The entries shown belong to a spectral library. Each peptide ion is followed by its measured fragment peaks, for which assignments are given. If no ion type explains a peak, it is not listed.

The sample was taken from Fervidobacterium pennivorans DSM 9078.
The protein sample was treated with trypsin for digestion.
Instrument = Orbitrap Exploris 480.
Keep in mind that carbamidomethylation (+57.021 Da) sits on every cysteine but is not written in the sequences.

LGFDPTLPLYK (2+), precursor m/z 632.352
120.081 100 imm F
129.102 30 y1-H2O
130.086 7 y1-NH3
136.076 41 imm Y
143.118 44 a2
147.113 14 y1
171.113 41 b2
177.102 7 internal GF-CO
181.097 4 internal PT-H2O
183.149 5 internal LP-CO
187.144 2 internal TL-CO
197.128 5 internal TL-H2O
199.108 5 internal PT
205.097 7 internal GF
211.144 7 internal LP
215.139 12 internal TL
216.140 2 internal TL M+1
235.107 6 internal FD-CO
249.159 15 internal LY-CO
263.102 12 internal FD
277.155 7 internal LY
292.166 2 y2-H2O
294.181 5 internal PTL-H2O
310.176 16 y2
312.191 4 internal PTL
318.183 6 b3
320.123 9 internal GFD
374.208 6 internal PLY
416.252 19 y7²⁺
433.207 10 b4
520.313 58 y4
522.332 4 internal PTLPL
734.449 7 y6
813.490 2 y7-H2O
831.497 54 y7
946.521 13 y8
1093.598 3 y9
1150.604 10 y10
ID confidence: firm, 99%